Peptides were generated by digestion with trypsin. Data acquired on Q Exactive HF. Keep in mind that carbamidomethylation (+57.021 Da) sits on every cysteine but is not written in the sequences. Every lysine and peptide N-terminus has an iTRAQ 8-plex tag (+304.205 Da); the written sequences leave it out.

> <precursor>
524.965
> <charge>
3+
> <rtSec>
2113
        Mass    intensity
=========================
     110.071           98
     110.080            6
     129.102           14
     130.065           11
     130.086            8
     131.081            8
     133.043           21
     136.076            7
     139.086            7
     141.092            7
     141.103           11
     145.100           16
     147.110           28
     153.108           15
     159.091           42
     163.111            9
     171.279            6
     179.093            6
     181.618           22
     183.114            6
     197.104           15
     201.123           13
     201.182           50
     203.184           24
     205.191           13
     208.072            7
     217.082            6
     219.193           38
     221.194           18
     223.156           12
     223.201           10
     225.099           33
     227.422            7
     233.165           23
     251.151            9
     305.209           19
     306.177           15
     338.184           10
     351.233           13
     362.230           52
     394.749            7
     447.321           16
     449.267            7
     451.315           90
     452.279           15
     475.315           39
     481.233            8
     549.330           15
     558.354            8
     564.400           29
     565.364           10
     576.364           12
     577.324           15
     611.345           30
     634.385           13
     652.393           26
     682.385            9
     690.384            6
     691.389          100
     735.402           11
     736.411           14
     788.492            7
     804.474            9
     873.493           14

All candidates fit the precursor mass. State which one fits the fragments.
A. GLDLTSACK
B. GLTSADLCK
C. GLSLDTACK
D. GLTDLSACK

D, peptide GLTDLSACK. Number of matched b and y ions: 7 for A, 6 for B, 6 for C and 9 for D.

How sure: 99%
What each peak is: 451.315 is y1 | 611.345 is y2 | 306.177 is y2(2+) | 682.385 is y3 | 362.230 is b1 | 475.315 is b2 | 576.364 is b3 | 691.389 is b4 | 804.474 is b5 | 558.354 is b3-18 | 873.493 is b6-18 | 447.321 is a2 | 133.043 is immonium C(cam) | 305.209 is cleaved tag